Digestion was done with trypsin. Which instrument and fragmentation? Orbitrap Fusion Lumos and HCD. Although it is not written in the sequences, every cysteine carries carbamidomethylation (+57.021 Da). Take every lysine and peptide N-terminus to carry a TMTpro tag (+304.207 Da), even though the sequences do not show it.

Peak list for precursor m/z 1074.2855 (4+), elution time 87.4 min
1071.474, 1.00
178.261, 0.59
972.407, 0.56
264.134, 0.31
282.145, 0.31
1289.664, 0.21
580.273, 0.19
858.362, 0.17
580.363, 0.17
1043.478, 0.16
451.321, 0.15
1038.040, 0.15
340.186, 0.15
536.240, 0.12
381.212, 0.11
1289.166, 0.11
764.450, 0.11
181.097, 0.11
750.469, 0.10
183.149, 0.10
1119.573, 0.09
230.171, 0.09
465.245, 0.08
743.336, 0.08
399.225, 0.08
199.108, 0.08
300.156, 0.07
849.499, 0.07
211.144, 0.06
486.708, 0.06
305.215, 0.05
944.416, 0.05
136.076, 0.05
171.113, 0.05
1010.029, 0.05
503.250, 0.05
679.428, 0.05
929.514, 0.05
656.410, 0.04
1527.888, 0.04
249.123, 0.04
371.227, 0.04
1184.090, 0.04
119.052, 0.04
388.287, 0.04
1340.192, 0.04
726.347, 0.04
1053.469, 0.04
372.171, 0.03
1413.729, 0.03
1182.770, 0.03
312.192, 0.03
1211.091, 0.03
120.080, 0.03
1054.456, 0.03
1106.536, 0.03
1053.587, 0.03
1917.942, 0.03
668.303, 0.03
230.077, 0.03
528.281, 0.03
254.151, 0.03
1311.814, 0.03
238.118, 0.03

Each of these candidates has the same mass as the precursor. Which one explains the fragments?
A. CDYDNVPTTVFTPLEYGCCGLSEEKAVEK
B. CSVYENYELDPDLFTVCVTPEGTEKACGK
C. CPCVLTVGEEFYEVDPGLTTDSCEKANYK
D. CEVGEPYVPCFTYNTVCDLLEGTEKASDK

Result: A, CDYDNVPTTVFTPLEYGCCGLSEEKAVEK.

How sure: 99%
Annotation:
- 120.080: immonium F
- 136.076: immonium Y
- 171.113: int GL
- 181.097: int PT-H2O
- 183.149: int PL-CO
- 199.108: int PT
- 211.144: int PL
- 230.077: int DN
- 249.123: int FT
- 282.145: int PTT-H2O
- 300.156: int PTT
- 305.215: cleaved tag
- 312.192: int TPL
- 340.186: int PLE
- 399.225: int VPTT
- 451.321: y1
- 465.245: b1
- 503.250: int PLEY
- 580.273: b2
- 580.363: y2
- 656.410: y6^2+
- 679.428: y3
- 743.336: b3
- 750.469: y4
- 764.450: y8^2+
- 849.499: y10^2+
- 858.362: b4
- 929.514: y11^2+
- 944.416: a5
- 972.407: b5
- 1038.040: y13^2+
- 1043.478: a6
- 1053.469: b6-H2O
- 1054.456: b6-NH3
- 1071.474: b6
- 1119.573: y14^2+
- 1182.770: y5
- 1184.090: y15^2+
- 1289.166: y17^2+
- 1289.664: y17^2+ iso1
- 1311.814: y6
- 1527.888: y8